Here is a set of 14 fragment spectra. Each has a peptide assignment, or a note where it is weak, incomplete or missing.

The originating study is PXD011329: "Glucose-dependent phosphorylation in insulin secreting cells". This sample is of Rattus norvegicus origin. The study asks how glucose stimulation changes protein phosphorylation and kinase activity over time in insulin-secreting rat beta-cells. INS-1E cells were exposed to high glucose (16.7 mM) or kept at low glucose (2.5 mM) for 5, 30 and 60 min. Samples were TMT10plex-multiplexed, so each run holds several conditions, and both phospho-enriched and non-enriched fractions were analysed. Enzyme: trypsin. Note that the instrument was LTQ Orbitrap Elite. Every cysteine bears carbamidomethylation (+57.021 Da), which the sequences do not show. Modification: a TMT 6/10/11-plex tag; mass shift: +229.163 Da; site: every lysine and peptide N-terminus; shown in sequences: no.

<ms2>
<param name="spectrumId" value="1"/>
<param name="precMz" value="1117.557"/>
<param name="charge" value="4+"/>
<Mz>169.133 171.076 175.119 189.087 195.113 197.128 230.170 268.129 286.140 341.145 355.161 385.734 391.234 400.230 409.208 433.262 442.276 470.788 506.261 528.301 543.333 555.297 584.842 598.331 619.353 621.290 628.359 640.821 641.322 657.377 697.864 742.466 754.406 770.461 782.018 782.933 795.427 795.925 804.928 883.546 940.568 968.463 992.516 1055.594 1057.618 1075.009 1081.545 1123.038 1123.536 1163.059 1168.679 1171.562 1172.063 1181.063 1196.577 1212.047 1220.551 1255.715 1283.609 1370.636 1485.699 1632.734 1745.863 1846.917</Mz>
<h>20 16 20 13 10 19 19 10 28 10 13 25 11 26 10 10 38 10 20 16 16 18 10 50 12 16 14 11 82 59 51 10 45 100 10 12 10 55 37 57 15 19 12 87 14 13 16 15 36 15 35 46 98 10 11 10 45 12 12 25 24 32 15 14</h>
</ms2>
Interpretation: EALNIIGDISTSTVSTPVPPPVDDTWLQNTSSHS(ph)PTPQR
Certainty: 0.50
Other possibilities: EALNIIGDISTSTVSTPVPPPVDDTWLQNTS(ph)SHSPTPQR, 0.15; EALNIIGDISTSTVSTPVPPPVDDTWLQNTSS(ph)HSPTPQR, 0.15; EALNIIGDISTSTVSTPVPPPVDDTWLQNT(ph)SSHSPTPQR, 0.05
Ion assignments for the first candidate: [(175.12, "y1"), (400.23, "y3"), (598.33, "y5"), (1220.55, "y21^2"), (543.33, "b3"), (657.38, "b4"), (770.46, "b5"), (883.55, "b6"), (940.57, "b7"), (1055.59, "b8"), (1168.68, "b9"), (1255.72, "b10"), (1123.04, "y20-98^2"), (1171.56, "y21-98^2"), (1212.05, "y21-17^2"), (742.47, "a5"), (286.14, "int IGD"), (391.23, "int PVPP"), (409.21, "int PPVD"), (506.26, "int PPPVD"), (621.29, "int PPPVDD"), (230.17, "cleaved tag"), (1123.54, "y20-98^2 iso1"), (1172.06, "y21-98^2 iso1")]

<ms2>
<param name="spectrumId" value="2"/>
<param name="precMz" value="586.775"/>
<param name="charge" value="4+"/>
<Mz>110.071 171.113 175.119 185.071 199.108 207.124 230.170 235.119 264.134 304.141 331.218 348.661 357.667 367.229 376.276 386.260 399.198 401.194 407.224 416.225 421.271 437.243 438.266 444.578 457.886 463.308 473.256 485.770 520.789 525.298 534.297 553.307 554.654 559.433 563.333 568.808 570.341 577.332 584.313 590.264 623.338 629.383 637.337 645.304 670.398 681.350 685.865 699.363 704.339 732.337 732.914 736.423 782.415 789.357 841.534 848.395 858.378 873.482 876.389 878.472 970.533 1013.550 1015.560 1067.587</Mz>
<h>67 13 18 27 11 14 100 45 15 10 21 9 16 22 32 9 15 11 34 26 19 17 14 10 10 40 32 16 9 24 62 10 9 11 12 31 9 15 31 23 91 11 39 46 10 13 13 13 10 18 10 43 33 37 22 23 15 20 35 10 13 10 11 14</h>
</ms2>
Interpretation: GGEDGSGSPHS(ph)PPHLCSK
Certainty: 0.99
Ion assignments: [(376.28, "y1"), (463.31, "y2"), (623.34, "y3"), (736.42, "y4"), (873.48, "y5"), (437.24, "y5^2"), (970.53, "y6"), (485.77, "y6^2"), (1067.59, "y7"), (534.30, "y7^2"), (457.89, "y9^3"), (473.26, "b3"), (645.30, "b5"), (732.34, "b6"), (789.36, "b7"), (876.39, "b8"), (568.81, "y8-98^2"), (637.34, "y9-98^2"), (685.87, "y10-98^2"), (858.38, "b8-18"), (590.26, "b11-98^2"), (704.34, "a6"), (848.40, "a8"), (207.12, "int PH-28"), (235.12, "int PH"), (110.07, "immonium H"), (230.17, "cleaved tag")]

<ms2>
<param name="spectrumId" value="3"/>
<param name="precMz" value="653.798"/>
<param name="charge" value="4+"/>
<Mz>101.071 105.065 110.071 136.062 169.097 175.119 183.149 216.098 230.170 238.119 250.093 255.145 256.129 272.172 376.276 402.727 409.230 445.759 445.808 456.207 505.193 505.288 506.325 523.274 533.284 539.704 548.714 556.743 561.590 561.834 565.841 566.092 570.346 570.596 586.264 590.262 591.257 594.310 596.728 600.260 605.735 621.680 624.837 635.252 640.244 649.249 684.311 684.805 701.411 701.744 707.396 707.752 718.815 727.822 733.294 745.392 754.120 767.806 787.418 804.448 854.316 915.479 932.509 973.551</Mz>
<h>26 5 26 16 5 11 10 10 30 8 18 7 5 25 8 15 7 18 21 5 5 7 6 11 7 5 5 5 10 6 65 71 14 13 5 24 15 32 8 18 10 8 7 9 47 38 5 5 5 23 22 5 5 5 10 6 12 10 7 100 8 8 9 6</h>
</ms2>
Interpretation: MCS(ph)PSHSNSPASQQPLANHPR
Certainty: 0.95
Ion assignments: [(175.12, "y1"), (272.17, "y2"), (409.23, "y3"), (523.27, "y4"), (594.31, "y5"), (707.40, "y6"), (804.45, "y7"), (402.73, "y7^2"), (932.51, "y8"), (505.19, "b6^2"), (548.71, "b7^2"), (605.74, "b8^2"), (649.25, "b9^2"), (733.29, "b11^2"), (255.15, "y2-17"), (787.42, "y7-17"), (915.48, "y8-17"), (590.26, "b3-98"), (854.32, "b5-18"), (456.21, "b6-98^2"), (539.70, "b7-18^2"), (556.74, "b8-98^2"), (596.73, "b8-18^2"), (600.26, "b9-98^2"), (640.24, "b9-18^2"), (684.31, "b11-98^2"), (727.82, "b12-98^2"), (767.81, "b12-18^2"), (169.10, "int PA"), (216.10, "int SQ"), (238.12, "int SPA-18"), (256.13, "int SPA"), (533.28, "int PLANH"), (101.07, "immonium Q"), (110.07, "immonium H"), (230.17, "cleaved tag")]

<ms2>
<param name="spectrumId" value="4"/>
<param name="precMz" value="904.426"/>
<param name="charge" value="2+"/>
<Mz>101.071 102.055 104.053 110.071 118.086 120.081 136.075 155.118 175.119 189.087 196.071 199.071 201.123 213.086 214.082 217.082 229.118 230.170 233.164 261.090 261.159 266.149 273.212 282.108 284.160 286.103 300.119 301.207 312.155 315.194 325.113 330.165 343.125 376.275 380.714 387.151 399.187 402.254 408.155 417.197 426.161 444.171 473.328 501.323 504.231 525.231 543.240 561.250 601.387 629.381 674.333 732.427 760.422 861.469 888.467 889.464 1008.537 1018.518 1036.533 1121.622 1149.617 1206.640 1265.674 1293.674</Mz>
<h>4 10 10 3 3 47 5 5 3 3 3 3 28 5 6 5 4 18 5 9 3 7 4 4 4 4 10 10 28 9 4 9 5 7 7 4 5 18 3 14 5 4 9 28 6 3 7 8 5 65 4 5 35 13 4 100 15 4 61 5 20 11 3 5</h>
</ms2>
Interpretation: ATVQMEFLGSSET(ph)V
Certainty: 0.60
Other possibilities: ATVQMEFLGSS(ph)ETV, 0.40
Ion assignments for the first candidate: [(118.09, "y1"), (301.21, "b1"), (402.25, "b2"), (501.32, "b3"), (629.38, "b4"), (760.42, "b5"), (889.46, "b6"), (1036.53, "b7"), (1149.62, "b8"), (1206.64, "b9"), (1293.67, "b10"), (201.12, "y2-98"), (330.17, "y3-98"), (417.20, "y4-98"), (504.23, "y5-98"), (561.25, "y6-98"), (674.33, "y7-98"), (1018.52, "b7-18"), (273.21, "a1"), (473.33, "a3"), (601.39, "a4"), (732.43, "a5"), (861.47, "a6"), (1008.54, "a7"), (1121.62, "a8"), (1265.67, "a10"), (189.09, "int SE-28"), (199.07, "int SE-18"), (217.08, "int SE"), (233.16, "int FL-28"), (261.09, "int ME"), (261.16, "int FL"), (408.16, "int MEF"), (101.07, "immonium Q"), (102.06, "immonium E"), (104.05, "immonium M"), (120.08, "immonium F"), (230.17, "cleaved tag")]

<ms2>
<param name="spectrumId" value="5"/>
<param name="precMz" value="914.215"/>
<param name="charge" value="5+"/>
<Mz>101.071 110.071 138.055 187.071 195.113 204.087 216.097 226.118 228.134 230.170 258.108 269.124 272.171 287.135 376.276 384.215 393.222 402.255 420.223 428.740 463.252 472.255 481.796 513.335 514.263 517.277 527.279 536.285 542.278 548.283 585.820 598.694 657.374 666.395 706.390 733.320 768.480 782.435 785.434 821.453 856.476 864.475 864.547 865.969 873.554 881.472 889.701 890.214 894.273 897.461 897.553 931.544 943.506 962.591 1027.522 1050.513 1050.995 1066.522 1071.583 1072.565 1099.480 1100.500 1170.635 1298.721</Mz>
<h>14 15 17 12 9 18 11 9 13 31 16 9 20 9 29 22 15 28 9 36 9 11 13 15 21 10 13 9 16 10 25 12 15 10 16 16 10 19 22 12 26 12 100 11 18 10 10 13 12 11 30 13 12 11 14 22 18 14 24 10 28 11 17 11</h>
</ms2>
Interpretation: TAPGTQASQVQLGEAAGSASETPAGTES(ph)PHSSAS(ph)PCQEHK
Certainty: 0.30
Other possibilities: TAPGTQASQVQLGEAAGSASETPAGTESPHS(ph)SAS(ph)PCQEHK, 0.10; TAPGTQASQVQLGEAAGSASETPAGTESPHSS(ph)AS(ph)PCQEHK, 0.10; TAPGTQASQVQLGEAAGSASETPAGTES(ph)PHS(ph)SASPCQEHK, 0.05
Ion assignments for the first candidate: [(376.28, "y1"), (513.34, "y2"), (1027.52, "y6"), (514.26, "y6^2"), (402.26, "b2"), (657.37, "b5"), (785.43, "b6"), (856.48, "b7"), (943.51, "b8"), (1170.64, "b10"), (1099.48, "y18-98^2"), (216.10, "int AGS"), (226.12, "int APG"), (258.11, "int GEA"), (269.12, "int GTQ-18"), (287.14, "int GTQ"), (101.07, "immonium Q"), (110.07, "immonium H"), (230.17, "cleaved tag")]

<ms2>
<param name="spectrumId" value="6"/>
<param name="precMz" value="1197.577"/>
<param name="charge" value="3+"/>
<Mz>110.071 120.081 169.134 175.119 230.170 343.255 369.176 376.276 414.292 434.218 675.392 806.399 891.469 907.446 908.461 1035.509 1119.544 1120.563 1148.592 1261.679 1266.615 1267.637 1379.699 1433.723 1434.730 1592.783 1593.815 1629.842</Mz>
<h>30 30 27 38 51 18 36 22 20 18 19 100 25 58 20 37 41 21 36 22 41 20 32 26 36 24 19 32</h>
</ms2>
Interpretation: IASSSSENNFLSGS(ph)PSSPVGDILQTPQFQMR
Certainty: 0.45
Other possibilities: IASSSSENNFLSGSPSS(ph)PVGDILQTPQFQMR, 0.35; IASSSSENNFLS(ph)GSPSSPVGDILQTPQFQMR, 0.05; IASSSSENNFLSGSPS(ph)SPVGDILQTPQFQMR, 0.05
Ion assignments for the first candidate: [(175.12, "y1"), (434.22, "y3"), (806.40, "y6"), (907.45, "y7"), (1035.51, "y8"), (1148.59, "y9"), (1261.68, "y10"), (1433.72, "y12"), (1629.84, "y14"), (343.26, "b1"), (414.29, "b2"), (675.39, "b5"), (891.47, "b7"), (1119.54, "b9"), (1266.62, "b10"), (1379.70, "b11"), (1592.78, "b14-98"), (369.18, "int PSSP"), (120.08, "immonium F"), (230.17, "cleaved tag"), (1434.73, "y12 iso1")]

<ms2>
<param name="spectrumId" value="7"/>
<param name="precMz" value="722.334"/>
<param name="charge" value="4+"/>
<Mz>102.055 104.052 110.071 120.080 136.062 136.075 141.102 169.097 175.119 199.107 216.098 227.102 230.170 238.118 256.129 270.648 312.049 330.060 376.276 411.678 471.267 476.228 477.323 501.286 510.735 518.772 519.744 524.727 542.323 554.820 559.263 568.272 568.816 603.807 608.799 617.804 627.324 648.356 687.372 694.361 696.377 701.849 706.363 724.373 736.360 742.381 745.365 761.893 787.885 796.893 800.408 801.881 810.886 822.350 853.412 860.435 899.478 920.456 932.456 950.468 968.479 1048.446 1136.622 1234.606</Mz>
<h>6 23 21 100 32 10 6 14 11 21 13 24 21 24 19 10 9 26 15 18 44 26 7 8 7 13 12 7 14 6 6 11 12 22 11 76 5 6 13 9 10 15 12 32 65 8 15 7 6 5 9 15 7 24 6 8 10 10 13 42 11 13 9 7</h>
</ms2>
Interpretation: SRS(ph)PVDSPVPASMFAPEPSS(ph)PGAAR
Certainty: 0.80
Other possibilities: S(ph)RSPVDSPVPASMFAPEPSS(ph)PGAAR, 0.10
Ion assignments for the first candidate: [(175.12, "y1"), (471.27, "y5"), (822.35, "y8"), (411.68, "y8^2"), (1048.45, "y10"), (524.73, "y10^2"), (476.23, "b6^2"), (519.74, "b7^2"), (568.27, "b8^2"), (1234.61, "b9"), (617.80, "b9^2"), (701.85, "b11^2"), (745.37, "b12^2"), (810.89, "b13^2"), (270.65, "y6-98^2"), (627.32, "y7-98"), (724.37, "y8-98"), (853.41, "y9-98"), (950.47, "y10-98"), (542.32, "b3-98"), (510.74, "b7-18^2"), (559.26, "b8-18^2"), (1136.62, "b9-98"), (568.82, "b9-98^2"), (608.80, "b9-18^2"), (696.38, "b12-98^2"), (736.36, "b12-18^2"), (761.89, "b13-98^2"), (801.88, "b13-18^2"), (141.10, "int PA-28"), (169.10, "int PA"), (199.11, "int PE-28"), (227.10, "int PE"), (238.12, "int PAS-18"), (256.13, "int PAS"), (102.06, "immonium E"), (104.05, "immonium M"), (120.08, "immonium F"), (230.17, "cleaved tag")]

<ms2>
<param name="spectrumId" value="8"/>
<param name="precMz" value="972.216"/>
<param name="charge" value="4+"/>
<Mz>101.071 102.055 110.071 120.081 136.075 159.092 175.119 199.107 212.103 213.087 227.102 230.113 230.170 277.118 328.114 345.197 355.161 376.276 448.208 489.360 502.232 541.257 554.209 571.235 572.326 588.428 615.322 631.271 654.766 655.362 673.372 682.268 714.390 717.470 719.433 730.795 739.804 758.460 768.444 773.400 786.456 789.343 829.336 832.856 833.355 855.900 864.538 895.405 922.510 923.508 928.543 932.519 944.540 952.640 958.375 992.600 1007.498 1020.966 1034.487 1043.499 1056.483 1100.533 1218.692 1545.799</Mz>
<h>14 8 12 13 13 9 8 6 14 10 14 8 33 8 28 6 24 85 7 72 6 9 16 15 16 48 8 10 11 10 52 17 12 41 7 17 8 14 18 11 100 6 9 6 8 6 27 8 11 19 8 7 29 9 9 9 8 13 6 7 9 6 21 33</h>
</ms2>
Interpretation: RCS(ph)VT(ph)SVESTVSSGTQTAIPDDPEQFEVIK
Certainty: 0.75
Other possibilities: RCS(ph)VTS(ph)VESTVSSGTQTAIPDDPEQFEVIK, 0.10
Ion assignments for the first candidate: [(376.28, "y1"), (489.36, "y2"), (588.43, "y3"), (717.47, "y4"), (864.54, "y5"), (992.60, "y6"), (1218.69, "y8"), (1545.80, "y11"), (773.40, "y11^2"), (654.77, "b8^2"), (615.32, "b3-98"), (714.39, "b4-98"), (895.41, "b5-98"), (448.21, "b5-98^2"), (541.26, "b7-98^2"), (739.80, "b10-18^2"), (832.86, "b12-18^2"), (328.11, "int PDD"), (355.16, "int PEQ"), (502.23, "int PEQF"), (554.21, "int PDDPE"), (631.27, "int PEQFE"), (682.27, "int PDDPEQ"), (101.07, "immonium Q"), (102.06, "immonium E"), (120.08, "immonium F"), (230.17, "cleaved tag"), (833.36, "b12-18^2 iso1")]

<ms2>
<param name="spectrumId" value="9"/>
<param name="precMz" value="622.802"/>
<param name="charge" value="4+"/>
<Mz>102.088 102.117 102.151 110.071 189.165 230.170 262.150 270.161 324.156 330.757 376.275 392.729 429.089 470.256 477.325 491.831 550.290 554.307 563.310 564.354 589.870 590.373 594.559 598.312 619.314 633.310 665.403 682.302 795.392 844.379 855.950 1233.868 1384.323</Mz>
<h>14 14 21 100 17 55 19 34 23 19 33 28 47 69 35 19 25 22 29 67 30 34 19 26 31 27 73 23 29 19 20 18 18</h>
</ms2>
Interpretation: GGGS(ph)PPRDDSQPPEHTSTK
Certainty: 0.85
Ion assignments: [(376.28, "y1"), (477.33, "y2"), (564.35, "y3"), (665.40, "y4"), (563.31, "y8^2"), (682.30, "b11^2"), (392.73, "y5-18^2"), (554.31, "y8-18^2"), (470.26, "b4-98"), (633.31, "b11-98^2"), (598.31, "prec-98^4"), (324.16, "int PPE"), (110.07, "immonium H"), (230.17, "cleaved tag")]

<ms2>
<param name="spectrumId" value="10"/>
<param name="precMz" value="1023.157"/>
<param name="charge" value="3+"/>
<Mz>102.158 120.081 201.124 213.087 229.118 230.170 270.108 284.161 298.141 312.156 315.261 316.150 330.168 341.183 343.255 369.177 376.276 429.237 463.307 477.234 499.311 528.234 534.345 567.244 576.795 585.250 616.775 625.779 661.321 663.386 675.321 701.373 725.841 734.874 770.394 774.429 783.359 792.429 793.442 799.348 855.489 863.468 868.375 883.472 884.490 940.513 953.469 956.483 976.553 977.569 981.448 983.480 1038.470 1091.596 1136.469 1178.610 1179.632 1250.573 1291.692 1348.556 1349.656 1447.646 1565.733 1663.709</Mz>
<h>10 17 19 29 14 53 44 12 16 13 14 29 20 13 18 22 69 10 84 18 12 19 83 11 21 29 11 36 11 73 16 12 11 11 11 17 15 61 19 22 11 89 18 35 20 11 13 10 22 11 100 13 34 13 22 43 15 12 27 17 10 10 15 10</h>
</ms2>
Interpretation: LSS(ph)SDS(ph)IGPDVTDILSDIAEEASK
Certainty: 0.45
Other possibilities: LS(ph)SSDS(ph)IGPDVTDILSDIAEEASK, 0.35; LSSS(ph)DS(ph)IGPDVTDILSDIAEEASK, 0.20
Ion assignments for the first candidate: [(376.28, "y1"), (463.31, "y2"), (534.35, "y3"), (663.39, "y4"), (792.43, "y5"), (863.47, "y6"), (976.55, "y7"), (1178.61, "y9"), (1291.69, "y10"), (343.26, "b1"), (799.35, "b5"), (499.31, "b3-98"), (701.37, "b5-98"), (981.45, "b7-98"), (1038.47, "b8-98"), (315.26, "a1"), (201.12, "int VT"), (213.09, "int PD"), (229.12, "int DI"), (270.11, "int GPD"), (298.14, "int DVT-18"), (312.16, "int PDV"), (316.15, "int DVT"), (330.17, "int TDI"), (369.18, "int GPDV"), (429.24, "int VTDI"), (230.17, "cleaved tag")]

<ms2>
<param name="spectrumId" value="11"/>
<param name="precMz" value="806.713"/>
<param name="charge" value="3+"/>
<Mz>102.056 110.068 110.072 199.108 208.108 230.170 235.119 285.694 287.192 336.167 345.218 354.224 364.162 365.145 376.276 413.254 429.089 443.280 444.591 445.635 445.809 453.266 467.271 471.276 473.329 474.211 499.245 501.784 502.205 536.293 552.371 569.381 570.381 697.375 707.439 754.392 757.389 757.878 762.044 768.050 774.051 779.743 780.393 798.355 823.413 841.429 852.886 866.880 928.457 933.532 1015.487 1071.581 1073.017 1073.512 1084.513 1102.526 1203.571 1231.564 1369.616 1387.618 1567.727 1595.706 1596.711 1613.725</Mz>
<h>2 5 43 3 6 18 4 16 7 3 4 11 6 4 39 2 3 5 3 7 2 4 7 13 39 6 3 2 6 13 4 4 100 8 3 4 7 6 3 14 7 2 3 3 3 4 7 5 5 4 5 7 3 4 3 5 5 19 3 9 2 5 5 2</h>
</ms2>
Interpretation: GPSPEGSSSSESS(ph)PEHPPK
Certainty: 0.95
Ion assignments: [(376.28, "y1"), (473.33, "y2"), (570.38, "y3"), (285.69, "y3^2"), (707.44, "y4"), (354.22, "y4^2"), (933.53, "y6"), (467.27, "y6^2"), (287.19, "b1"), (471.28, "b3"), (697.38, "b5"), (754.39, "b6"), (841.43, "b7"), (928.46, "b8"), (1015.49, "b9"), (1102.53, "b10"), (1231.56, "b11"), (552.37, "y3-18"), (501.78, "y7-98^2"), (453.27, "b3-18"), (823.41, "b7-18"), (1084.51, "b10-18"), (1387.62, "b13-98"), (1613.73, "b15-98"), (443.28, "a3"), (1203.57, "a11"), (774.05, "prec-98^3"), (235.12, "int HP"), (364.16, "int PEH"), (102.06, "immonium E"), (110.07, "immonium H"), (230.17, "cleaved tag")]

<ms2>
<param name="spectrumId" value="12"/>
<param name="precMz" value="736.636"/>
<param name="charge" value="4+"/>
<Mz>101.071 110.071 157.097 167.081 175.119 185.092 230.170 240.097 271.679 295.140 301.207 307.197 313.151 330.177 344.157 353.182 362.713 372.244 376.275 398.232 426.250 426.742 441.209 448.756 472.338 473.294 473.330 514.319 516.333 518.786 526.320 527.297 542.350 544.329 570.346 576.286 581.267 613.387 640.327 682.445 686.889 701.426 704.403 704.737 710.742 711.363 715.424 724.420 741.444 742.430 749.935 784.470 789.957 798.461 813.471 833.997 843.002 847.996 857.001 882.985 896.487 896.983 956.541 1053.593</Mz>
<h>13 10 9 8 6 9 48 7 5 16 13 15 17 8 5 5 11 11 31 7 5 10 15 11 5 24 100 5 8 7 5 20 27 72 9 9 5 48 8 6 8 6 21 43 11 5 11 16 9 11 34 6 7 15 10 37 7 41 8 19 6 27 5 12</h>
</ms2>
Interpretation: AATAPTATASKS(ph)PVPSQQAS(ph)PK
Certainty: 0.70
Other possibilities: AATAPTAT(ph)ASKSPVPSQQAS(ph)PK, 0.15; AATAPT(ph)ATASKSPVPSQQAS(ph)PK, 0.05; AATAPTATAS(ph)KSPVPSQQAS(ph)PK, 0.05
Ion assignments for the first candidate: [(376.28, "y1"), (473.33, "y2"), (640.33, "y3"), (711.36, "y4"), (576.29, "y8^2"), (301.21, "b1"), (372.24, "b2"), (473.29, "b3"), (544.33, "b4"), (742.43, "b6"), (813.47, "b7"), (715.42, "b11^2"), (896.98, "b14^2"), (542.35, "y3-98"), (271.68, "y3-98^2"), (613.39, "y4-98"), (307.20, "y4-98^2"), (741.44, "y5-98"), (956.54, "y7-98"), (1053.59, "y8-98"), (527.30, "y8-98^2"), (526.32, "b4-18"), (724.42, "b6-18"), (749.94, "b12-98^2"), (798.46, "b13-98^2"), (848.00, "b14-98^2"), (516.33, "a4"), (157.10, "int PS-28"), (167.08, "int PS-18"), (185.09, "int PS"), (295.14, "int PSQ-18"), (313.15, "int PSQ"), (344.16, "int SQQ"), (441.21, "int PSQQ"), (101.07, "immonium Q"), (230.17, "cleaved tag")]

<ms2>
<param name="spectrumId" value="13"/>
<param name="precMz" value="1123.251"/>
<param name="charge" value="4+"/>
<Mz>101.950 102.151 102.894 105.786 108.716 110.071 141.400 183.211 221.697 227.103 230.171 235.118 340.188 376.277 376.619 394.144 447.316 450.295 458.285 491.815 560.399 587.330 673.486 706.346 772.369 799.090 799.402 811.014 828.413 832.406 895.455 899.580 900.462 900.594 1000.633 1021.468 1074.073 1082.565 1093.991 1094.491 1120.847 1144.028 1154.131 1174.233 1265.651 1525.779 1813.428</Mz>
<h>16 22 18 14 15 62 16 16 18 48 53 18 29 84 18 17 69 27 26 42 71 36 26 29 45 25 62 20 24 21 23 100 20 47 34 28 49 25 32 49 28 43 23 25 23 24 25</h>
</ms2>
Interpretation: IDEPDTPYHNMIGDDEDVCS(ph)DSEGNEVM(ox)TPEILAK
Certainty: 0.35
Other possibilities: IDEPDTPYHNMIGDDEDVCSDS(ph)EGNEVM(ox)TPEILAK, 0.35; IDEPDTPYHNMIGDDEDVCSDSEGNEVM(ox)T(ph)PEILAK, 0.10
Ion assignments for the first candidate: [(376.28, "y1"), (447.32, "y2"), (560.40, "y3"), (673.49, "y4"), (899.58, "y6"), (450.30, "y6^2"), (1000.63, "y7"), (458.29, "b2"), (587.33, "b3"), (799.40, "b5"), (900.46, "b6"), (706.35, "b10^2"), (828.41, "b12^2"), (1093.99, "b17^2"), (491.82, "y7-18^2"), (1094.49, "y17-17^2"), (1144.03, "y18-17^2"), (227.10, "int EP"), (340.19, "int PEI"), (110.07, "immonium H"), (230.17, "cleaved tag")]

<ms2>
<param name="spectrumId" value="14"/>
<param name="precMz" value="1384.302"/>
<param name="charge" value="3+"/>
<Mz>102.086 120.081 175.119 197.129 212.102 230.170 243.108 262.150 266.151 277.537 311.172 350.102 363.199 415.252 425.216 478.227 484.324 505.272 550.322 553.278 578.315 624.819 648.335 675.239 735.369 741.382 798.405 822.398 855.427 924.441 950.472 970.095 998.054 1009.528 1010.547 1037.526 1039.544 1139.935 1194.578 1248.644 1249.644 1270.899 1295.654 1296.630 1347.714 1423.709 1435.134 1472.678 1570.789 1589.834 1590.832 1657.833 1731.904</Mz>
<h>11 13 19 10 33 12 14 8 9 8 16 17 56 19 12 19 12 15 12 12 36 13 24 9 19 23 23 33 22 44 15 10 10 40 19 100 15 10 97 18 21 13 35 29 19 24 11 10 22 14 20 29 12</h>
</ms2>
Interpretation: GQYYGGS(ph)LPNVNQIGSSSM(ox)DLSFQTPFQSSGLDTSR
Certainty: 0.98
Ion assignments: [(175.12, "y1"), (262.15, "y2"), (363.20, "y3"), (478.23, "y4"), (648.34, "y6"), (735.37, "y7"), (822.40, "y8"), (950.47, "y9"), (1194.58, "y11"), (1423.71, "y13"), (415.25, "b2"), (578.32, "b3"), (741.38, "b4"), (798.41, "b5"), (855.43, "b6"), (924.44, "b7-98"), (1037.53, "b8-98"), (1248.64, "b10-98"), (1347.71, "b11-98"), (550.32, "a3"), (212.10, "int PN"), (243.11, "int NQ"), (311.17, "int PNV"), (350.10, "int SM(ox)D"), (425.22, "int PNVN"), (553.28, "int PNVNQ"), (120.08, "immonium F"), (230.17, "cleaved tag"), (1249.64, "b10-98 iso1")]